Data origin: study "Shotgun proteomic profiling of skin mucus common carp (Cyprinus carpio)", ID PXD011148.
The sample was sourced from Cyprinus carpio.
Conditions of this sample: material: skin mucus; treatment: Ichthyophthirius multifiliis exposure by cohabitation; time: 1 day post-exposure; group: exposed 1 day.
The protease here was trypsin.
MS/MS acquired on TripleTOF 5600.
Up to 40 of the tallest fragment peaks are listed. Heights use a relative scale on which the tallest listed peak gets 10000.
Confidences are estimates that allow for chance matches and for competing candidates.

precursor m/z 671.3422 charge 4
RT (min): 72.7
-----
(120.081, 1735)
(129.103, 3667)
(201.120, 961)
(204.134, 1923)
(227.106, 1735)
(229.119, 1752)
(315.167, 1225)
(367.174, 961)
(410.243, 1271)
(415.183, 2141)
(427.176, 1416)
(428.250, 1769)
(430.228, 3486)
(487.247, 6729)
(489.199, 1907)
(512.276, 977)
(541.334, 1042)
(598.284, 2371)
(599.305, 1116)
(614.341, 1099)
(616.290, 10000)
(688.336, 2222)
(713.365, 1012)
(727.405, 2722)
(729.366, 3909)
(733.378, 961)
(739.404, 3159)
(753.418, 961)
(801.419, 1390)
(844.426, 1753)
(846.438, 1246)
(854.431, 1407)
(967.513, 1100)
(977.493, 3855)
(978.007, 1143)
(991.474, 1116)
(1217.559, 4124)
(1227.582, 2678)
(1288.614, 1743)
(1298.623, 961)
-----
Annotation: Imm-F at 120.081 | y(1)-18 at 129.103 | y(2) at 204.134 | internal-DI at 229.119 | y(3)-18 at 315.167 | b(4) at 415.183 | internal-DIKA at 428.250 | y(4) at 430.228 | y(5) at 487.247 | internal-PEFD at 489.199 | y(6)-18 at 598.284 | y(6) at 616.290 | b(7) at 727.405 | y(7) at 729.366 | b(16)(2+) at 846.438 | b(18)(2+) at 977.493 | y(9) at 991.474 | y(11) at 1217.559 | y(12) at 1288.614
Ranking:
* ADIDIKAPDVDIKAPEFDIEGPEGK, 85%
* ADIEVKAPDVDIKAPEFDIEGPEGK, 5%
Mods: none
Calculated monoisotopic mass: 2681.3436 Da
Precursor error: -1.5 ppm
Bond coverage: 10 of 24
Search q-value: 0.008
Precursor neutral mass: 2681.340 Da
Order taken from the database: A1-D4, I5-A7, P8-K13, P15-E16, F17-D18, P22-E23, G24-K25